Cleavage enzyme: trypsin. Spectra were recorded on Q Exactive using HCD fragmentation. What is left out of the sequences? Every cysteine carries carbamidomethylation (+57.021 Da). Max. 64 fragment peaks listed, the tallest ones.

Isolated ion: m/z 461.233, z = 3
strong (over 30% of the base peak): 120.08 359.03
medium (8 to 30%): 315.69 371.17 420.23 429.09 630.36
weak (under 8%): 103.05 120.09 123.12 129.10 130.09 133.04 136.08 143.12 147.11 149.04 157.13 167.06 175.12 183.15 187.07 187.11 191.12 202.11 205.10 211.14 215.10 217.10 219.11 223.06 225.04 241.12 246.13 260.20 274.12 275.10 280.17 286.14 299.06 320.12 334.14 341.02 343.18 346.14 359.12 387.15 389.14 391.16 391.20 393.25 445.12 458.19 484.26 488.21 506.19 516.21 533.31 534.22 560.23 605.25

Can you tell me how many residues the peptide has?
12 residues in total.

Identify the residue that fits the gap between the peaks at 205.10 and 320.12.
Delta = 115.02; match: aspartate (D) (residue mass 115.03).

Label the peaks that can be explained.
147.11 → y1 +K
260.20 → y2 +I
420.23 → y3 +C
533.31 → y4 +L
630.36 → y5 +P
315.69 → y5++
205.10 → b2 +FG
320.12 → b3 +D
534.22 → b5 +VD
605.25 → b6 +A
129.10 → y1-H2O
130.09 → y1-NH3
516.21 → b5-H2O
183.15 → int(PL-CO)
187.07 → int(DA)
187.11 → int(DV-CO)
191.12 → int(AF-CO)
211.14 → int(PL)
215.10 → int(DV)
219.11 → int(AF)
246.13 → int(LC-CO)
274.12 → int(LC)
286.14 → int(VDA)
334.14 → int(DAF)
371.17 → int(PLC)
387.15 → int(GDVD)
484.26 → int(PLCI)
120.08 → imm(F)
133.04 → imm(C(cam))

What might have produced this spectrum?
FGDVDAFPLCIK - 99%

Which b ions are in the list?
b2, b3, b5 and b6.